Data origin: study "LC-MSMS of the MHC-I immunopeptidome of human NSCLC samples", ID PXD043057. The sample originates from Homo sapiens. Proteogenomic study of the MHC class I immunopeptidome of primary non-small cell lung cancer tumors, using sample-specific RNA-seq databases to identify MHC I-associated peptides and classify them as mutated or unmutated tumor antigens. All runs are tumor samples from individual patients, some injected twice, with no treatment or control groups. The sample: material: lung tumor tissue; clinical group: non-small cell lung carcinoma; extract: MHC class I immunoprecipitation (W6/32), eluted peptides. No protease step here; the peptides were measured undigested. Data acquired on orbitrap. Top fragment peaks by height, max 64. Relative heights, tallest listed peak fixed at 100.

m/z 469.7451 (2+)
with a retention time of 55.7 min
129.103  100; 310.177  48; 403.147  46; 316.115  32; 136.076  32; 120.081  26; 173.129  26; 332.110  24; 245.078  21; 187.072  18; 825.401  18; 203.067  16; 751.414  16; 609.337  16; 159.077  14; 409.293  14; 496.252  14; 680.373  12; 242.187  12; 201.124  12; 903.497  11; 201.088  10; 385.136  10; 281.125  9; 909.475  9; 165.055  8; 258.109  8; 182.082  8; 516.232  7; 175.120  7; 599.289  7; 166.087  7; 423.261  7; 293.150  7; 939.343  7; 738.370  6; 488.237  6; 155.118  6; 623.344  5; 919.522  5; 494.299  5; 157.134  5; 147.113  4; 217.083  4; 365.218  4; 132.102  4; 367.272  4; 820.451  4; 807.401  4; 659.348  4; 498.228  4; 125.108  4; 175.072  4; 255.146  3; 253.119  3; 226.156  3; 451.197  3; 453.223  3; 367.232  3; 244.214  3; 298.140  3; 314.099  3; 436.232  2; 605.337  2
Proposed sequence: LSDEAIKY
Probability correct: 98%
PTMs: none; Monoisotopic mass: 937.4757 Da; Mass error: -0.0 ppm; Source protein: Transport and Golgi organization protein 1 homolog (MIA3, Q5JRA6); Measured neutral mass: 937.476 Da
Assignments:
136.076: Imm-Y
173.129: a2
182.082: y1
201.124: b2
293.150: y2-NH3
298.140: b3-H2O
310.177: y2
314.099: internal-SDE-H2O
316.115: internal-DEA
332.110: internal-SDE
403.147: internal-SDEA
423.261: y3
488.237: a5
494.299: y4
516.232: b5
605.337: y5-H2O
623.344: y5
738.370: y6
825.401: y7